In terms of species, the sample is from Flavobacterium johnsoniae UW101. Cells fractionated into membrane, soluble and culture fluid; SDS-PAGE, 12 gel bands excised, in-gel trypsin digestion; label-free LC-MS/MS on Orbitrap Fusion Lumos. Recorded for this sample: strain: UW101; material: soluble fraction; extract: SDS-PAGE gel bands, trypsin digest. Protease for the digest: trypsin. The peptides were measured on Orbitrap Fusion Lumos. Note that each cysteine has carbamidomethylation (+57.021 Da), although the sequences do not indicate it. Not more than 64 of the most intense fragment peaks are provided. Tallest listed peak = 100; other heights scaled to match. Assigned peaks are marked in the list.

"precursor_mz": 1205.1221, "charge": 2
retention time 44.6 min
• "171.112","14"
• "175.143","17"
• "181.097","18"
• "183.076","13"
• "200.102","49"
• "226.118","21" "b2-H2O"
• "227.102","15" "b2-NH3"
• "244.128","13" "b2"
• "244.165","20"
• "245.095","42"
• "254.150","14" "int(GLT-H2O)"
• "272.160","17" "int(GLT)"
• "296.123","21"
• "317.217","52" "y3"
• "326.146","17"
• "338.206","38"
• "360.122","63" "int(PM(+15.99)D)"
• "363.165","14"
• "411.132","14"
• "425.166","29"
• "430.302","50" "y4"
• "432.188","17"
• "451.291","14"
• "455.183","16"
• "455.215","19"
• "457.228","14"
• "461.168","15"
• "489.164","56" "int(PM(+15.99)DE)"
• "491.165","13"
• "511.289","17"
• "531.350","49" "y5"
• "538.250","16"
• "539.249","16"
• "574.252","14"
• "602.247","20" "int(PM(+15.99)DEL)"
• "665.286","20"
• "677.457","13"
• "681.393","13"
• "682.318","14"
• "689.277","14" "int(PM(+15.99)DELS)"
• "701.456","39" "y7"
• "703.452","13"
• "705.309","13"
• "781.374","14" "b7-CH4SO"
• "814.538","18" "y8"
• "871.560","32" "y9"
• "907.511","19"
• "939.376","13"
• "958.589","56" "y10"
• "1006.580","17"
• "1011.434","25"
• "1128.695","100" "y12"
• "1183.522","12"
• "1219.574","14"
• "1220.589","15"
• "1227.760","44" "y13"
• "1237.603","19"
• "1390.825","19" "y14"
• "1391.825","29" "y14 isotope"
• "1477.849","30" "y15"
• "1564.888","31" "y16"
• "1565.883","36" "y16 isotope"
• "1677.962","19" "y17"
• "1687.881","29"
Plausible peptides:
1. DKPM(+15.99)DELSSYVGISGLGLTLGIK, probability 99%
Modifications: oxidation on M4
Theoretical neutral mass: 2408.2509 Da
Explained intensity: 54%
Backbone bonds with an ion: 14 of 22
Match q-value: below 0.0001
Protein: Outer membrane protein beta-barrel domain-containing protein (Fjoh_1311, A5FKD0)
Protein positions: 283-305
Neutral mass: 2408.230 Da